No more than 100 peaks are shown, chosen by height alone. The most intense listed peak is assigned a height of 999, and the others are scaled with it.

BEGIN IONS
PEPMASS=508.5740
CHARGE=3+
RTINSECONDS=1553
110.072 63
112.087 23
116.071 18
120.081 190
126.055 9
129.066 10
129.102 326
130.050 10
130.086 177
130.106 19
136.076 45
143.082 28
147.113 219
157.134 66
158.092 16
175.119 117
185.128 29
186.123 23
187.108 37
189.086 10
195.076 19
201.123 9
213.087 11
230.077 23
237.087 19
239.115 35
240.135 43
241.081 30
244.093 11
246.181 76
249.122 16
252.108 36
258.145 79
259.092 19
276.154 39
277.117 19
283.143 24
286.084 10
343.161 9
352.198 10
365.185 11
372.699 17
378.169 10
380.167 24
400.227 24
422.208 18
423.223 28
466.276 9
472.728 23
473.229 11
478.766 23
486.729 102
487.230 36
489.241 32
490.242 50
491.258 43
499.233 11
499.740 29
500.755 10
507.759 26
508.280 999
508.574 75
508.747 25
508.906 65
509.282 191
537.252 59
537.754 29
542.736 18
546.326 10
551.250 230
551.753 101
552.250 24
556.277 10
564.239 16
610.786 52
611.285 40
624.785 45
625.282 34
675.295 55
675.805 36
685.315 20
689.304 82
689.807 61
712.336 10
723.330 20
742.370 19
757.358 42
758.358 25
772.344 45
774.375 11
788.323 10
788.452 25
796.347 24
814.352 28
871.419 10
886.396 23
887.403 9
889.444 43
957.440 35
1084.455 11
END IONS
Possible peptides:
1. RRGETENEEFEK, confident, 99%
Modified residues: none
Calculated monoisotopic mass: 1522.7012 Da
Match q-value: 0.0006
Observed mass: 1522.700 Da
Ions assigned:
147.113,y1
276.154,y2
423.223,y3
365.185,b6^2
422.208,b7^2
486.729,b8^2
551.250,b9^2
624.785,b10^2
689.304,b11^2
129.102,y1-H2O
130.086,y1-NH3
258.145,y2-H2O
675.295,y11-H2O^2
712.336,b6-NH3
1084.455,b9-NH3
542.736,b9-NH3^2
508.574,precursor^3
112.087,imm(R-NH3)
120.081,imm(F)
130.106,y1-H2O M+1
487.230,b8^2 M+1
508.906,precursor^3 M+1
551.753,b9^2 M+1
552.250,b9^2 M+2
625.282,b10^2 M+1
689.807,b11^2 M+1

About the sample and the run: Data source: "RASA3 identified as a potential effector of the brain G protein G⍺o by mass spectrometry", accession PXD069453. Sample from Mus musculus. Recorded for this sample: material: whole brain lysate immunoprecipitate; treatment: anti-Gαo IP, GTPγS; dose: 100 µM nucleotide; extract: gel plug in-gel tryptic digest. Proteolysis: trypsin. Mass spectrometer Q Exactive Plus, fragmentation HCD.